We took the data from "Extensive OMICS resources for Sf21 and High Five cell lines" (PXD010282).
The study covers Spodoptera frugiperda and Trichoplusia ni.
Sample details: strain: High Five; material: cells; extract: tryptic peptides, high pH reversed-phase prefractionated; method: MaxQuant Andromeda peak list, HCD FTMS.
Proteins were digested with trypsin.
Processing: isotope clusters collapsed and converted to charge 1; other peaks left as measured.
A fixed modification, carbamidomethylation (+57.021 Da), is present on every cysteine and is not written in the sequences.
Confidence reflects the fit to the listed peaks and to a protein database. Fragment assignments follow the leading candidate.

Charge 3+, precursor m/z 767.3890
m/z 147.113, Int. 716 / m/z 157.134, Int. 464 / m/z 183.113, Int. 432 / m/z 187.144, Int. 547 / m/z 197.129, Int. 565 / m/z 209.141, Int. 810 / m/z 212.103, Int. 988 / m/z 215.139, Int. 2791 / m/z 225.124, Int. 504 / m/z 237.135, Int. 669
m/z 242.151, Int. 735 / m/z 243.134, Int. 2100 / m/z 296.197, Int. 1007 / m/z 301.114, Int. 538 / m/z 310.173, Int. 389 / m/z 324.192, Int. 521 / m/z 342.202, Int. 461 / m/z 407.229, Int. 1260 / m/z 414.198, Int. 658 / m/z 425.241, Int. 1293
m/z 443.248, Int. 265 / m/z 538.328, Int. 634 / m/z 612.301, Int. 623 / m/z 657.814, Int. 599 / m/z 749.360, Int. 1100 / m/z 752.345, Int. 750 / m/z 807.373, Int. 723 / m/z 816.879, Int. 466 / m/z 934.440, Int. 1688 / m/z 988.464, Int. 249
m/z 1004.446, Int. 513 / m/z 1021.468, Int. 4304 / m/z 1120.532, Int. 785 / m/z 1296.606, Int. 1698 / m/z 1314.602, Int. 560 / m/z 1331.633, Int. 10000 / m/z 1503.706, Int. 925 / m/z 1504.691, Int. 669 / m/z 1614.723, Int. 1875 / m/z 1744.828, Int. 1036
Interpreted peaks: {"147.113": "y1", "212.103": "internal-PN", "215.139": "a2", "225.124": "b2-H2O", "242.151": "internal-LQ", "243.134": "b2", "301.114": "internal-QGD", "310.173": "y2", "324.192": "b3-H2O", "342.202": "b3", "414.198": "internal-LQGD", "425.241": "b4-H2O", "443.248": "b4", "538.328": "b5-H2O", "612.301": "y5", "657.814": "y12-NH3 2+", "749.360": "y6", "752.345": "y14 2+", "807.373": "y15-H2O 2+", "934.440": "y8", "1004.446": "y9-NH3", "1021.468": "y9", "1120.532": "y10", "1314.602": "y12-NH3", "1331.633": "y12", "1614.723": "y15-NH3", "1744.828": "y16"}
Call: ELVTLLQGDPNVSGQHNTSYK
ID confidence: 99%
Not ruled out: nothing close
Mods: none
Monoisotopic mass: 2299.1444 Da
Error: +0.3 ppm
Explained intensity: 79%
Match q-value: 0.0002
Protein: Centromere-associated protein E-like isoform X1 (LOC113507252, A0A7E5X0I2)
Species: Trichoplusia ni
Residues the ladder does not order: E1-L2, L6-Q7, G8-D9, P10-N11, G14-Q15, N17-S19